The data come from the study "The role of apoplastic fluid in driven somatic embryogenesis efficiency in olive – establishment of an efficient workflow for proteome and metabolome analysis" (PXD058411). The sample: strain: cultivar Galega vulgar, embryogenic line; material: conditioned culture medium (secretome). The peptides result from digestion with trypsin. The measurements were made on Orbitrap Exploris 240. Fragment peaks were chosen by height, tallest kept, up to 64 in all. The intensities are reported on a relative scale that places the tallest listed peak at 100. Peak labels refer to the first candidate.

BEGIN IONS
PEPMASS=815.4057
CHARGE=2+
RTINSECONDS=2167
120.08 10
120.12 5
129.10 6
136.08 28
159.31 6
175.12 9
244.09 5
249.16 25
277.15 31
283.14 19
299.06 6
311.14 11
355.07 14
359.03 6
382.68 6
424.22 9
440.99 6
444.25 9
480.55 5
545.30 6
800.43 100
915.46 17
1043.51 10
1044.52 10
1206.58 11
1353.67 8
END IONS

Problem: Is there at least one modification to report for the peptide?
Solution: No.

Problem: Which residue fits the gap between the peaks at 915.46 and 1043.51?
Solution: They sit 128.05 apart, and that matches glutamine (Q) (residue mass 128.06).

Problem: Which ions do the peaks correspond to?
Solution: {"120.08": "imm. F", "136.08": "imm. Y", "175.12": "y1", "244.09": "QD internal", "249.16": "a2", "277.15": "b2", "283.14": "YF-CO internal", "311.14": "YF internal", "424.22": "b3", "444.25": "y4", "545.30": "y5", "800.43": "y8", "915.46": "y9", "1043.51": "y10", "1044.52": "y10 isotope", "1206.58": "y11", "1353.67": "y12"}

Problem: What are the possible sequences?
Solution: LYFYQDPGTTPATR
Posterior probability: 0.90

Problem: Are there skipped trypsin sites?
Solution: No.

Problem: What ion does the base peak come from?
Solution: At m/z 800.43 the ion is y8, which denotes the last 8 residues (PGTTPATR), charge 1+.